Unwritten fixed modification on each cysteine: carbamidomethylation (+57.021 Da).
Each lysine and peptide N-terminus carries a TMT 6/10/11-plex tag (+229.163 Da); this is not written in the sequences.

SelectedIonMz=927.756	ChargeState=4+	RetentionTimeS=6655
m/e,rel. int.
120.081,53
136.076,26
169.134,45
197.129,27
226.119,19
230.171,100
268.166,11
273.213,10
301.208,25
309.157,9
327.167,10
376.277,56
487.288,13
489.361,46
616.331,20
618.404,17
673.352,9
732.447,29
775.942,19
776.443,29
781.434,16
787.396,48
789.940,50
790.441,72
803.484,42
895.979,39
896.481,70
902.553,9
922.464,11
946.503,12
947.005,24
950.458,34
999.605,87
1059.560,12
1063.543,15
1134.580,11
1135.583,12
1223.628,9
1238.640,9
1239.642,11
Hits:
#1 AWEGNYLASKPDTPQTSGTFVPVANELK (prob. 0.99)
Mods: only the fixed ones
Formula: C160[13C]12H266N37[15N]3O50
Calculated monoisotopic mass: 3706.9815 Da
Intensity explained: 92%
Cleavages seen: 18 of 27
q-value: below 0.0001
Protein's organism: Mus musculus
Neutral mass: 3706.995 Da
Order not shown by the fragments: S9-K10, P11-D12, P14-V21
What each peak is:
ion	m/z
imm F	120.081
imm Y	136.076
int. VP-28	169.134
int. VP	197.129
int. PQ	226.119
intact tag	230.171
int. PVA	268.166
a1	273.213
b1	301.208
int. TPQ-18	309.157
int. TPQ	327.167
y1	376.277
b2	487.288
y2	489.361
b3	616.331
y3	618.404
b4	673.352
y4	732.447
b5	787.396
b10^2	789.940
b10^2 isotope	790.441
y5	803.484
b12^2	895.979
b12^2 isotope	896.481
y6	902.553
a6	922.464
b13^2	946.503
b13^2 isotope	947.005
b6	950.458
y7	999.605
b7	1063.543
b8	1134.580
b8 isotope	1135.583
b19-17^2	1223.628

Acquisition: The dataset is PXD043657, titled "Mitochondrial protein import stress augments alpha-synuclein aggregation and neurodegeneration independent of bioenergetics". Source organism: Mus musculus. The sample: material: spinal cord, Triton X-100 insoluble fraction; extract: 0.5% Triton X-100 insoluble fraction. Protease for the digest: trypsin. The instrument was Orbitrap Fusion Lumos.